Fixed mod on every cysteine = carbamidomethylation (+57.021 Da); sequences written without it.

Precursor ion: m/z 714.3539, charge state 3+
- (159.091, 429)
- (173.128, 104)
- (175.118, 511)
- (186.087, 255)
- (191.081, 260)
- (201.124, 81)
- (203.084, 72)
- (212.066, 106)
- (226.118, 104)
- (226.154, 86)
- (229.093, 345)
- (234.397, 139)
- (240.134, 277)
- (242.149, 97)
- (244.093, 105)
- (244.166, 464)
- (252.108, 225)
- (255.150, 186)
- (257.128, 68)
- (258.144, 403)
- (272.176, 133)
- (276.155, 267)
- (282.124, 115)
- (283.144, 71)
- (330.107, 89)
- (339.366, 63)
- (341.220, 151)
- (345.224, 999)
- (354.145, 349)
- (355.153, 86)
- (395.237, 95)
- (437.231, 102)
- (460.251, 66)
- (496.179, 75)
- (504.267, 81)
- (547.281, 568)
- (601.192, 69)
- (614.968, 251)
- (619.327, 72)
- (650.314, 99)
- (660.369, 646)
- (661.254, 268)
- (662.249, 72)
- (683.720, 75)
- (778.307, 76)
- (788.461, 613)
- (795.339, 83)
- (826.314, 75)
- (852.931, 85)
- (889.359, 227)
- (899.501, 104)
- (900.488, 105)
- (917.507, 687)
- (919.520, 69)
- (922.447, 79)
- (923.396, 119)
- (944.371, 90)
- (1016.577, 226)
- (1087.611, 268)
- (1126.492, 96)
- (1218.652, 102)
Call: WLHNEDQMAVEKLSDGIR (99%)
Calculated mass: 2140.0371 Da | Share of listed intensity explained: 58% | Cleavages seen: 12 of 17 | Source protein: Transaldolase (TALDO1, P37837) | Species: Homo sapiens
Peak assignments: 159.091 is imm(W) | 173.128 is int LS-CO | 175.118 is y1 | 201.124 is int LS | 203.084 is int MA | 240.134 is int EK-H2O | 244.093 is int NE | 252.108 is int HN | 258.144 is int EK | 272.176 is a2 | 345.224 is y3 | 437.231 is b3 | 460.251 is y4 | 496.179 is int HNED | 547.281 is y5 | 660.369 is y6 | 778.307 is b6-NH3 | 788.461 is y7 | 795.339 is b6 | 899.501 is y8-H2O | 900.488 is y8-NH3 | 917.507 is y8 | 923.396 is b7 | 1016.577 is y9 | 1087.611 is y10 | 1218.652 is y11

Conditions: Sample organism: Homo sapiens. Experimental condition: material: lung tissue; clinical group: adjacent non-tumor lung; method: label-free LC-MS/MS, Q Exactive, basic reversed-phase fractionation; fraction: bRPLC fraction 08. The protease here was trypsin. Frag. method: HCD.